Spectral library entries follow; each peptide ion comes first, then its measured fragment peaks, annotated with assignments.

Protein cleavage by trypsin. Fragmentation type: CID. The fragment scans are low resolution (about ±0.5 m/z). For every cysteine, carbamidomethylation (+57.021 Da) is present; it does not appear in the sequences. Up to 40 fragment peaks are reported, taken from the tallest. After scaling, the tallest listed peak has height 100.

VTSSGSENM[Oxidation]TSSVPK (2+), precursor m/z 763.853
```
MZ: 244.26; ab: 36; annotation: y2
MZ: 258.20; ab: 12
MZ: 276.26; ab: 11
MZ: 326.31; ab: 20; annotation: y3-NH3
MZ: 372.34; ab: 8
MZ: 430.38; ab: 10; annotation: y4
MZ: 443.20; ab: 12
MZ: 454.40; ab: 9
MZ: 471.32; ab: 13
MZ: 472.36; ab: 100
MZ: 517.30; ab: 18; annotation: y5
MZ: 548.43; ab: 11; annotation: y10^2
MZ: 576.83; ab: 9; annotation: y11^2
MZ: 600.37; ab: 7; annotation: y6-H2O
MZ: 611.47; ab: 8; annotation: y12-H2O^2
MZ: 617.39; ab: 8
MZ: 618.43; ab: 29; annotation: y6
MZ: 619.49; ab: 7; annotation: y6 isotope
MZ: 620.27; ab: 11; annotation: y12^2 or a7
MZ: 635.40; ab: 38
MZ: 636.60; ab: 9
MZ: 879.48; ab: 38; annotation: y8
MZ: 880.47; ab: 11; annotation: y8 isotope
MZ: 1008.56; ab: 21; annotation: y9
MZ: 1047.41; ab: 7
MZ: 1065.46; ab: 11
MZ: 1083.45; ab: 9
MZ: 1095.56; ab: 22; annotation: y10
MZ: 1096.63; ab: 9; annotation: y10 isotope
MZ: 1152.58; ab: 21; annotation: y11
MZ: 1153.55; ab: 13; annotation: y11 isotope
MZ: 1166.49; ab: 7; annotation: b12-H2O
MZ: 1239.62; ab: 15; annotation: y12
MZ: 1247.56; ab: 16
MZ: 1248.61; ab: 11
MZ: 1265.61; ab: 26; annotation: b13-H2O
MZ: 1266.61; ab: 13
MZ: 1283.55; ab: 30; annotation: b13
MZ: 1284.63; ab: 14; annotation: b13 isotope
MZ: 1326.66; ab: 13; annotation: y13
```
Probability: 99%